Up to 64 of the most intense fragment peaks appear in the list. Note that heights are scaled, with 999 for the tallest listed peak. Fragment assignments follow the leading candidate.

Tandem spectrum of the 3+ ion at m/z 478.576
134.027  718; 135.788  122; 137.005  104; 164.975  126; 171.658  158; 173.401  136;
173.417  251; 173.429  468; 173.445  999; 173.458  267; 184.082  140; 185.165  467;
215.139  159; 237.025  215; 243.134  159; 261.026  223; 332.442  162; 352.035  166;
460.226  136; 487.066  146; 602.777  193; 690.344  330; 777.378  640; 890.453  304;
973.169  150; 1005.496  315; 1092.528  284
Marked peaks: 690.344 = y5 | 777.378 = y6 +S | 890.453 = y7 +L | 1005.496 = y8 +D | 1092.528 = y9 +S | 602.777 = y10-NH3^2 | 185.165 = a2
Best match: VLESDLSEEREK (probable)
Calculated mass: 1432.7046 Da
Bond coverage: 5 of 11
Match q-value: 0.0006
Protein's organism: Mus musculus

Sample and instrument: Taxon: Mus musculus. Sample details: material: testis lysate; treatment: SLX/SLXL1 antibody immunoprecipitation. The digesting enzyme was trypsin. Precursor fragmentation: HCD.